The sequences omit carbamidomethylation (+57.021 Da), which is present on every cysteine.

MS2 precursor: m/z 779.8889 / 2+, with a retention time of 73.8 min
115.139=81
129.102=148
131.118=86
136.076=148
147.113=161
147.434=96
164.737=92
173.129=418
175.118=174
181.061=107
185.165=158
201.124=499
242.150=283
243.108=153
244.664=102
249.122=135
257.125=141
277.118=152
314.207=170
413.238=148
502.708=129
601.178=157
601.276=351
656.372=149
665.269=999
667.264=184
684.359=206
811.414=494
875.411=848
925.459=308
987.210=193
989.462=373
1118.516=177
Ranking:
1. TVLQQNPIPMM[Oxidation]DR (low)
2. TVLQQNPIPM[Oxidation]MDR (low)
The fragments leave the site open.
From protein: Rod cGMP-specific 3',5'-cyclic phosphodiesterase subunit alpha (Pde6a, P27664); Position in protein: 751-763; Protein's organism: Mus musculus; Measured neutral mass: 1557.763 Da
Assigned peaks (first sequence): 173.129 a2, 175.118 y1, 201.124 b2, 242.150 internal LQ, 243.108 internal QN, 257.125 internal QQ, 314.207 b3, 601.276 y5-CH4SO, 656.372 a6, 665.269 y5, 684.359 b6, 811.414 y7-CH4SO, 875.411 y7, 925.459 y8-CH4SO, 989.462 y8

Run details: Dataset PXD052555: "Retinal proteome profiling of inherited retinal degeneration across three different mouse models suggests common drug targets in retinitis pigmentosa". The origin of the sample is Mus musculus. Retinal proteomes of inherited retinal degeneration mouse models were compared with age- and sex-matched wild-type mice to find shared disease pathways and possible drug targets in retinitis pigmentosa. This set holds the rd10 cohort reared in darkness to postnatal day 28, then moved to cyclic light and sampled at postnatal day 38, with 6 rd10 and 6 wild-type retinas analysed by data-dependent acquisition. Experimental condition: material: retina; genotype: wild type; health: healthy; time: postnatal day 38; setting: dark rearing to postnatal day 28, then cyclic light rearing for 9 days; sex: male. The protease used was trypsin. Fragmentation: HCD; instrument: Q Exactive.